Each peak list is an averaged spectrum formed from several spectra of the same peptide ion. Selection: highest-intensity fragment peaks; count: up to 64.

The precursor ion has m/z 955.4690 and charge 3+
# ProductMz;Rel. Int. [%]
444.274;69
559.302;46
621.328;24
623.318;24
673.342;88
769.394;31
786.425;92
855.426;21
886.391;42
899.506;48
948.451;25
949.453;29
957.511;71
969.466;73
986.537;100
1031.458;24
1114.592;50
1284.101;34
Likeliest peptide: QGLPPAGFSNPFDFGSMQSLLNDPSIK
Chance of being right: 0.90
Modifications: none; Calculated mass: 2863.3851 Da; Matched intensity: 81%
Peak assignments:
y4 444.27
y5 559.30
b7 621.33
y11²⁺ 623.32
y6 673.34
y7-NH3 769.39
y7 786.43
b9 855.43
y8 899.51
y17²⁺ 948.45
p-H2O³⁺ 949.45
b10 969.47
y9 986.54
y10 1114.59

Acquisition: The sample was taken from Zea mays. Fragmentation technique: CID.